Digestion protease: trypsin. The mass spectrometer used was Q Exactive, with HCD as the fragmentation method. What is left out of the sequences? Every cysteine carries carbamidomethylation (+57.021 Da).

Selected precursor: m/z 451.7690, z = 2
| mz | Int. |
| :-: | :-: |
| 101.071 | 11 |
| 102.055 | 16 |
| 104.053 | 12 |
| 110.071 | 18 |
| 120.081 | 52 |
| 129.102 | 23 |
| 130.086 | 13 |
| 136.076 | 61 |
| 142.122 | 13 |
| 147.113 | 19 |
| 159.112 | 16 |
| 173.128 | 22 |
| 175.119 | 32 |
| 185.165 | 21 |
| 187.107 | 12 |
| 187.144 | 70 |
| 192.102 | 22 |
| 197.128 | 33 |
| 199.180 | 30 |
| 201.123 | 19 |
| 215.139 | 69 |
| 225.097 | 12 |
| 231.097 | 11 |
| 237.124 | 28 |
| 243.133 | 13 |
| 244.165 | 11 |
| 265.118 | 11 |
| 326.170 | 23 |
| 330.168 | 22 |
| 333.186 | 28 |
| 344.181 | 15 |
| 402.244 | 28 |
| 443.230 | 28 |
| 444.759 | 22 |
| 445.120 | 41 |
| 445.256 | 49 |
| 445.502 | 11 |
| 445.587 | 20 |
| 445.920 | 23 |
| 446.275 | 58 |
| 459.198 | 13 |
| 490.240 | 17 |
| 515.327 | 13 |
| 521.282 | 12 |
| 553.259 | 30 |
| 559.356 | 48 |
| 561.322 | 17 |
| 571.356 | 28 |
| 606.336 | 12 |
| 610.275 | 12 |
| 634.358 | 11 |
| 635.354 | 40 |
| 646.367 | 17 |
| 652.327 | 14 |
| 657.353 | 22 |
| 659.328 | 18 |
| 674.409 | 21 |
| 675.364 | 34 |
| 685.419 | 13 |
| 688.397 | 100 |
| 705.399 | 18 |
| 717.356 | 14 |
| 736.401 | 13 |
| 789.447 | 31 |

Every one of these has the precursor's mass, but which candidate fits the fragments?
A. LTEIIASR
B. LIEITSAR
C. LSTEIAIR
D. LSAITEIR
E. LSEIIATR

Candidate A, LTEIIASR.

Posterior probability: 99%
Peak annotations:
  102.055 imm E
  175.119 y1
  187.144 a2
  197.128 b2-H2O
  215.139 b2
  326.170 b3-H2O
  333.186 y3
  344.181 b3
  446.275 y4
  559.356 y5
  688.397 y6
  789.447 y7